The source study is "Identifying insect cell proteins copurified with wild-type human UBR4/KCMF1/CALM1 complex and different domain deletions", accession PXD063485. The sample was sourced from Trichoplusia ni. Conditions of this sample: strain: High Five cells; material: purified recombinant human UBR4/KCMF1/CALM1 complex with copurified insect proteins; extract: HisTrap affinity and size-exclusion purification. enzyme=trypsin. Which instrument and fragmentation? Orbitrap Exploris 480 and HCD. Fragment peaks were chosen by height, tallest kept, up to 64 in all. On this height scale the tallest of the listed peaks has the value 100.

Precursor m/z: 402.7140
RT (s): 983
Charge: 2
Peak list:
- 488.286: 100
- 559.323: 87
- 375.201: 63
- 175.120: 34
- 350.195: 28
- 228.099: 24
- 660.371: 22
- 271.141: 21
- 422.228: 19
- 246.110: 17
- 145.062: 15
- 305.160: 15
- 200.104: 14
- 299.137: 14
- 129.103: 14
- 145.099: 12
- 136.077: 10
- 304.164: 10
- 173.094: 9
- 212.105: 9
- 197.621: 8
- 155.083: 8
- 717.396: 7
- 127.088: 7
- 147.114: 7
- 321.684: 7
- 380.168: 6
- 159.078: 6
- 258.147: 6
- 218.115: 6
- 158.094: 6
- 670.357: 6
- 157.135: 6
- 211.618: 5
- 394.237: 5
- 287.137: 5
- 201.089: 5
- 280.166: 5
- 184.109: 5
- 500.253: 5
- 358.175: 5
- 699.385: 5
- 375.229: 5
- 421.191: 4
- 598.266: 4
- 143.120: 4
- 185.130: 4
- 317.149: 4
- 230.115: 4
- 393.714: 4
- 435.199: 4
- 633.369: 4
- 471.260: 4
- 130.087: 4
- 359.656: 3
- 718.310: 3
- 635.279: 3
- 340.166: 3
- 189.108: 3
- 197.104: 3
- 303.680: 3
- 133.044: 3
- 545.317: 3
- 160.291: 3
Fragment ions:
b2 145.062
internal TA-28 145.099
internal TA-18 155.083
internal AL-28 157.135
y1-17 158.094
internal GT 159.078
internal TA 173.094
y1 175.120
internal AL 185.130
internal AE 201.089
internal GTA-18 212.105
a3 218.115
b3-18 228.099
internal GTA 230.115
b3 246.110
y5(2+) 280.166
y2-17 287.137
b4-18 299.137
y2 304.164
b4 317.149
y6-18(2+) 321.684
y7-18(2+) 350.195
y3-17 358.175
y3 375.201
precursor-18(2+) 393.714
y4-17 471.260
y4 488.286
y5 559.323
y6 660.371
y7-18 699.385
y7 717.396
Potential peptides:
1. SGTALAER | confident
Calculated mass: 803.4137 Da
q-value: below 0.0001
From protein: Rho-associated protein kinase let-502 (LOC113493196, A0A7E5VF05)
Location: 957-964
Precursor neutral mass: 803.413 Da